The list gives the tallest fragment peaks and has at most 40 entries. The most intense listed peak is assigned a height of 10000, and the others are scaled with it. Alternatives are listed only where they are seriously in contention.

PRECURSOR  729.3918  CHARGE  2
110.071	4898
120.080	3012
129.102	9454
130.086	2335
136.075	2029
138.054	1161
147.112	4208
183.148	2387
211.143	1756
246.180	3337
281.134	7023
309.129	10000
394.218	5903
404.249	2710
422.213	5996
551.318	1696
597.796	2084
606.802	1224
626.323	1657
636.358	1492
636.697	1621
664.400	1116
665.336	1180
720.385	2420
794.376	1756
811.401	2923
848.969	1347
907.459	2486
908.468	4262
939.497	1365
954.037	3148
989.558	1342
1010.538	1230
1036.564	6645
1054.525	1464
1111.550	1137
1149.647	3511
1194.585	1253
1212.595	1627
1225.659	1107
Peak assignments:
  147.11 y1
  246.18 y2
  404.25 y4
  551.32 y5
  664.40 y6
  908.47 y8
  1036.56 y9
  1149.65 y10
  309.13 b4
  422.21 b5
  665.34 b7
  794.38 b8
  907.46 b9
  1054.53 b10
  1111.55 b11
  1212.60 b12
  606.80 b12++
  129.10 y1-H2O
  130.09 y1-NH3
  1194.59 b12-H2O
  597.80 b12-H2O++
  281.13 a4
  394.22 a5
  720.39 precursor-H2O++
  110.07 imm. H
  120.08 imm. F
Likeliest peptide: GGGHIKDELFGTVK
How sure: 99%
Theoretical neutral mass: 1456.7674 Da; Precursor error: +1.1 ppm; Backbone bonds with an ion: 10 of 13; Species: Homo sapiens; Measured neutral mass: 1456.769 Da; Residues whose order the peaks leave open: G1-H4

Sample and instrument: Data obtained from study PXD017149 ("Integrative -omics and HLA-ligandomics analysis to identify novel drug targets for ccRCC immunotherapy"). Species of origin: Homo sapiens. HLA ligandomics of clear cell renal cell carcinoma tumors, paired non-tumor kidney tissue and benign tissues was used to find tumor-exclusive HLA-presented peptides. These were intersected with ccRCC-enriched pathway genes from transcriptomics to propose immunotherapy targets. Conditions of this sample: material: tumor tissue; clinical group: clear cell renal cell carcinoma; extract: HLA class II peptides (Tü39 and L243 immunoprecipitation). No enzymatic digestion preceded the measurement of these peptides. For these measurements the instrument was LTQ Orbitrap and fragmentation was done by HCD.